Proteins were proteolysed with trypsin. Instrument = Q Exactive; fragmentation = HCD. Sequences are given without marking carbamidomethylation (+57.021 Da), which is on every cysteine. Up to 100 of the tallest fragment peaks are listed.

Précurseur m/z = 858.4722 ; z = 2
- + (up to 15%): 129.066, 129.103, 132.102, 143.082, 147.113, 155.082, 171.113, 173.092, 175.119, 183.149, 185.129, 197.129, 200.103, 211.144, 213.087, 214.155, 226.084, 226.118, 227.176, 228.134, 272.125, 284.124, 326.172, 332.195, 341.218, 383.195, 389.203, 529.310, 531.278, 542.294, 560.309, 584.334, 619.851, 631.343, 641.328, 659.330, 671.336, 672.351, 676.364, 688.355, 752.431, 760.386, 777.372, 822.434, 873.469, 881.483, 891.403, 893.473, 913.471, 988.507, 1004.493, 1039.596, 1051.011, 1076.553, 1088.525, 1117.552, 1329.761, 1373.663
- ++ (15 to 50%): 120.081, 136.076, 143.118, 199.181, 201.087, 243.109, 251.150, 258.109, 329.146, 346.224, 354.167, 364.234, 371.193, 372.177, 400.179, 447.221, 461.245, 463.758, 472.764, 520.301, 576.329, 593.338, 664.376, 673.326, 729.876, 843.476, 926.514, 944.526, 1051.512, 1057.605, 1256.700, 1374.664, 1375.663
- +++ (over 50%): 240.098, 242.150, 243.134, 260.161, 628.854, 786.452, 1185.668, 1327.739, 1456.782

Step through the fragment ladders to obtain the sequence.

Precursor m/z 858.4722 at 2+ works out to 1714.930 Da neutral mass.

Start at 19.018 (water plus a proton) and follow the y series from the C-terminus:
y1 132.102: +113.084 = L/I
y2 260.161: +128.059 = Q
y3 389.203: +129.042 = E
y5 531.278: +142.075 = a gap consistent with A + A
y6 659.330: +128.052 = Q
y8 873.469: +214.139 = a gap (could be L/I + T, in either order)
Spacing between the final y ion and MH+: 842.47 = a stretch of undetermined residues

b ions in order from the N-terminus, measured from a proton (1.007):
b2 251.150: +250.143 = a gap (could be H + L/I, in either order)
b3 364.234: +113.084 = L/I
b? 786.452: +422.218 = a stretch of undetermined residues
b? 843.476: +57.024 = G
b? 944.526: +101.050 = T
b? 1057.605: +113.079 = L/I
b? 1185.668: +128.063 = Q
b? 1256.700: +71.032 = A
b? 1327.739: +71.039 = A
b? 1456.782: +129.043 = E
Between the last b ion and the whole peptide (MH+ - H2O): 241.14 = a gap (could be L/I + Q, in either order)

The steps fix <250.143>L<422.218>GTLQAAEQL, where a mass stands for residues that they leave open. L stands for leucine or isoleucine, which have the same mass.

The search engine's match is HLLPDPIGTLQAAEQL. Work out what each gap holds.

HL accounts for the 250.143 gap (calc. 250.143).
PDPI accounts for the 422.218 gap (calc. 422.217).
The peptide's calculated mass is 1714.925 Da.

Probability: 99%
What each peak is: y1 = 132.10 | internal-AA = 143.08 | internal-IG-CO = 143.12 | internal-IG = 171.11 | internal-AE-CO = 173.09 | internal-LP-CO = 183.15 | internal-LL-CO = 199.18 | internal-QA = 200.10 | internal-AE = 201.09 | internal-LP = 211.14 | internal-PD = 213.09 | internal-LL = 227.18 | internal-EQ-H2O = 240.10 | y2-H2O = 242.15 | y2-NH3 = 243.13 | b2 = 251.15 | internal-EQ = 258.11 | y2 = 260.16 | internal-AAE = 272.13 | internal-LPD = 326.17 | internal-AEQ = 329.15 | b3-H2O = 346.22 | b3 = 364.23 | y3-H2O = 371.19 | y3-NH3 = 372.18 | internal-DPIG = 383.20 | y3 = 389.20 | b9-H2O²⁺ = 463.76 | b9²⁺ = 472.76 | b10-H2O²⁺ = 520.30 | b10²⁺ = 529.31 | y5 = 531.28 | b11-H2O²⁺ = 584.33 | b11²⁺ = 593.34 | b12-H2O²⁺ = 619.85 | b12²⁺ = 628.85 | y6-H2O = 641.33 | y6 = 659.33 | b13²⁺ = 664.38 | b7 = 786.45 | b8 = 843.48 | y8 = 873.47 | y9-NH3 = 913.47 | b9-H2O = 926.51 | b9 = 944.53 | b10-H2O = 1039.60 | b10 = 1057.61 | b11 = 1185.67 | b12 = 1256.70 | b13 = 1327.74 | b14 = 1456.78